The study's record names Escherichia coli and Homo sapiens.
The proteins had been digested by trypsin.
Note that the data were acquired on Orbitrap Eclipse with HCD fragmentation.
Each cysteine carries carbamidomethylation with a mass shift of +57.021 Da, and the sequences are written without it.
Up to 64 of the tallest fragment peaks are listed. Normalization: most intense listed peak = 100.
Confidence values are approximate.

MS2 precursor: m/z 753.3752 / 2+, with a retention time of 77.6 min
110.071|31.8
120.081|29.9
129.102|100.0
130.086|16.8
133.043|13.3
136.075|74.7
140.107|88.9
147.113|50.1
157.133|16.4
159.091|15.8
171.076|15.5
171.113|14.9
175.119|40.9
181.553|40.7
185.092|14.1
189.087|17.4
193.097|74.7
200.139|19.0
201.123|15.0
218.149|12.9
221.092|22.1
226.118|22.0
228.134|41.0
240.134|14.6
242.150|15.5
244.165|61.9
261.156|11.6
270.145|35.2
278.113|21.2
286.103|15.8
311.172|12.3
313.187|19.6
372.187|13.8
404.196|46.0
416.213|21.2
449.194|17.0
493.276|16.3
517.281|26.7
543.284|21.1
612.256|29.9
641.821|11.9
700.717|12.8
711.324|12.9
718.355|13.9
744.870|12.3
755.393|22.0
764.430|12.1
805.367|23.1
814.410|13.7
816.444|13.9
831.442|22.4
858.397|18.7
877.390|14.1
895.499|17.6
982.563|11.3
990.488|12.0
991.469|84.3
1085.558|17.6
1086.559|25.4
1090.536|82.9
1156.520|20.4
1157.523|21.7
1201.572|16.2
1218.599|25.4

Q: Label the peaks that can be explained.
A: 147.113 [y1] | 244.165 [y2] | 404.196 [y3] | 517.281 [y4] | 831.442 [y7] | 991.469 [y8] | 1090.536 [y9] | 1218.599 [y10] | 189.087 [b2] | 416.213 [b4] | 129.102 [y1-18] | 130.086 [y1-17] | 814.410 [y7-17] | 1201.572 [y10-17] | 171.076 [b2-18] | 270.145 [b3-18] | 744.870 [prec-17^2] | 133.043 [C(cam) immonium]

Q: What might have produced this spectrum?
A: STVQVCNSILCPK [0.99]

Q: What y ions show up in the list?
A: y1, y2, y3, y4, y7, y8, y9 and y10.